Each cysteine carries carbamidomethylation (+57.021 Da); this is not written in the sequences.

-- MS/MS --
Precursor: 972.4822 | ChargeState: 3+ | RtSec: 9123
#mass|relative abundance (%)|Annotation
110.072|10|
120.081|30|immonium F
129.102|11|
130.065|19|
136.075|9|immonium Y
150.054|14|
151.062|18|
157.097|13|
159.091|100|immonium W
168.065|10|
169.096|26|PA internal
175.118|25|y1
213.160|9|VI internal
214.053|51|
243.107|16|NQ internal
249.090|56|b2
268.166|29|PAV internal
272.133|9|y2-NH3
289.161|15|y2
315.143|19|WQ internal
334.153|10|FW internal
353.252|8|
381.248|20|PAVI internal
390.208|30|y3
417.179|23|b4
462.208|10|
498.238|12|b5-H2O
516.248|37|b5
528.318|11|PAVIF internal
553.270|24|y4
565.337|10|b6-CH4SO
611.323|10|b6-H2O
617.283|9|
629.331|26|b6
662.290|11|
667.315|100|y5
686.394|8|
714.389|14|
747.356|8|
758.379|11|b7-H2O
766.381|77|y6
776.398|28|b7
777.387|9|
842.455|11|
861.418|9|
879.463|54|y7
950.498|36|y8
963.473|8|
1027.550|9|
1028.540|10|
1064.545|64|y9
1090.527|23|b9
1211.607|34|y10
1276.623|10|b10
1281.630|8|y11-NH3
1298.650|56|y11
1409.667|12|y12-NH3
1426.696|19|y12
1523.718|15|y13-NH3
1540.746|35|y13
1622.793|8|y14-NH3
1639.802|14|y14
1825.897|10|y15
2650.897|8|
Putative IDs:
1. TM(+15.99)PAVIFWQWVNQSFNALVNYTNR [confident]
Modified residues: oxidation on M2
Precursor mass error: +0.8 ppm
Intensity explained: 81%
Backbone bonds with an ion: 20 of 23
Protein match: Sideroflexin-2 (Sfxn2, Q925N2)
Protein positions: 112-135
Organism: Mus musculus
Residues the ladder does not order: T1-M2, P3-A4, W8-Q9

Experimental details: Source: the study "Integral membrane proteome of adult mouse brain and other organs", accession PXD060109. The sample derives from Mus musculus. Sample conditions: genotype: wild type; material: spleen; extract: integral membrane fraction (carbonate-extracted); time: adult. Cleaved with trypsin.